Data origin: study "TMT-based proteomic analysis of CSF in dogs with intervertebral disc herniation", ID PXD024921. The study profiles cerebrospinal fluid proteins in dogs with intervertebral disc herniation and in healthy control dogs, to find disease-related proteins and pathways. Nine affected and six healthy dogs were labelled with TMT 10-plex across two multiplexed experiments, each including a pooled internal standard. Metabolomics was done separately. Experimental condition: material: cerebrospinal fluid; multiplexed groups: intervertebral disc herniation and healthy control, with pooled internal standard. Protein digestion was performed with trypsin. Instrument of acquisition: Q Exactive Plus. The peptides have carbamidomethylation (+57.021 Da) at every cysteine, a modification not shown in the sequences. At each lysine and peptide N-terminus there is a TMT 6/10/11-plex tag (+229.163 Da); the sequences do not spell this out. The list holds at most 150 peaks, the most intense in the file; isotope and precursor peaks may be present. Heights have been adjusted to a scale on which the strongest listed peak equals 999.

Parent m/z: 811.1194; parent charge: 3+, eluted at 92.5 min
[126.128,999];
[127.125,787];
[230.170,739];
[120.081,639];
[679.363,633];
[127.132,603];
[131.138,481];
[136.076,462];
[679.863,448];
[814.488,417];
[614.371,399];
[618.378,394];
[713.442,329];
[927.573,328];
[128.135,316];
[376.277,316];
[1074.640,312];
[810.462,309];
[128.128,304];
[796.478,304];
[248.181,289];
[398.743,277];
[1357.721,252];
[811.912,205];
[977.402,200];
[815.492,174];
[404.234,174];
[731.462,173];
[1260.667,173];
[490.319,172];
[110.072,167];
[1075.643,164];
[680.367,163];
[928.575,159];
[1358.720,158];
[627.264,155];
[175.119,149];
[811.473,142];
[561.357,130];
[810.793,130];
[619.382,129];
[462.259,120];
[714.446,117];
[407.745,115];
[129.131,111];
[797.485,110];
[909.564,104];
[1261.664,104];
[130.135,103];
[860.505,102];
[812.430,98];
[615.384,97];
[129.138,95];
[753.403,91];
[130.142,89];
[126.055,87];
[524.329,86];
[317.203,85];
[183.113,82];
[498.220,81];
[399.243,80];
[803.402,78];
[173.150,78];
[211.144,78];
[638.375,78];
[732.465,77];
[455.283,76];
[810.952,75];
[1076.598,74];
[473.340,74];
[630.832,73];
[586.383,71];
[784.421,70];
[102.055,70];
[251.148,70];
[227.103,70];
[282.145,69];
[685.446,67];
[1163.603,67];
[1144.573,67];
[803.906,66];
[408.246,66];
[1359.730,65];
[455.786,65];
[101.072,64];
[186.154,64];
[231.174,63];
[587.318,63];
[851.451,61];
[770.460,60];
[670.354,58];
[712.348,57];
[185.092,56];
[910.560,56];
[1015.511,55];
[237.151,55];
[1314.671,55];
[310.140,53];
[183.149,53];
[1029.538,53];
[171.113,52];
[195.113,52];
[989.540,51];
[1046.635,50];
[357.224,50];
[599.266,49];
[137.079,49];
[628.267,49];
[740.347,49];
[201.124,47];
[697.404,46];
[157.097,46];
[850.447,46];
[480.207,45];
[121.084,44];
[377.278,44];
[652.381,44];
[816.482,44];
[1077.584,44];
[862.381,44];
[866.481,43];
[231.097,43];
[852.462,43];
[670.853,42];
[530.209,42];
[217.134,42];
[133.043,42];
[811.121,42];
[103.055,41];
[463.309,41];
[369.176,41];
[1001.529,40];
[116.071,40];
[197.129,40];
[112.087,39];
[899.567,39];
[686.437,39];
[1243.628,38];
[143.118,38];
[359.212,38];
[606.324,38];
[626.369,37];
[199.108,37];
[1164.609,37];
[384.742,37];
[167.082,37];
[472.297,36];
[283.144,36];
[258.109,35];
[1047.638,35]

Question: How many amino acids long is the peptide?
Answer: 19 residues in total.

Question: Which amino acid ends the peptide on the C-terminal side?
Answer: Lysine, written K.

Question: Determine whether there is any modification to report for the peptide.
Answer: None to report.

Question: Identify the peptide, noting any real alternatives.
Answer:
  SSPLVTLFPPSSEELGANK 99%

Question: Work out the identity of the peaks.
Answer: 126.128 [tag reporter], 127.125 [tag reporter], 230.170 [tag ion], 120.081 [F immonium], 679.363 [y11²⁺], 127.132 [tag reporter], 131.138 [tag reporter], 679.863 [y11²⁺ 13C], 814.488 [b6], 614.371 [b4], 618.378 [y4], 713.442 [b5], 927.573 [b7], 128.135 [tag reporter], 376.277 [y1], 1074.640 [b8], 128.128 [tag reporter], 796.478 [b6-H2O], 1357.721 [y11], 815.492 [b6 13C], 404.234 [b2], 731.462 [y5], 1260.667 [y10], 490.319 [y2], 1075.643 [b8 13C], 680.367 [y11²⁺ 13C2], 928.575 [b7 13C], 1358.720 [y11 13C], 627.264 [internal-PPSSEE], 561.357 [y3], 619.382 [y4 13C], 714.446 [b5 13C], 129.131 [tag reporter], 797.485 [b6-H2O 13C], 909.564 [b7-H2O], 1261.664 [y10 13C], 130.135 [tag reporter], 860.505 [y6], 129.138 [tag reporter], 130.142 [tag reporter], 317.203 [b1], 183.113 [internal-VT-H2O], 498.220 [internal-PPSSE], 211.144 [internal-PL], 732.465 [y5 13C], 630.832 [y10²⁺], 102.055 [E immonium], 282.145 [internal-PPS], 685.446 [a5], 1163.603 [y9], 1359.730 [y11 13C2], 231.174 [tag ion 13C], 851.451 [y14-NH3²⁺], 670.354 [y11-H2O²⁺], 185.092 [internal-SP], 910.560 [b7-H2O 13C], 237.151 [y2-NH3²⁺], 183.149 [internal-PL-CO], 171.113 [internal-LG], 195.113 [internal-PP], 989.540 [y7], 628.267 [internal-PPSSEE 13C], 201.124 [internal-VT], 157.097 [internal-SP-CO], 121.084 [F immonium 13C], 377.278 [y1 13C], 670.853 [y11-H2O²⁺ 13C], 530.209 [internal-PSSEE], 811.121 [parent³⁺], 369.176 [internal-PPSS], 1243.628 [y10-NH3], 143.118 [internal-LG-CO], 1164.609 [y9 13C], 167.082 [internal-SP-H2O]

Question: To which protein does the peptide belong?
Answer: Ig-like domain-containing protein (A0A8C0RQD0), residues 140 to 158; the same sequence is also encoded elsewhere (other genes: 2).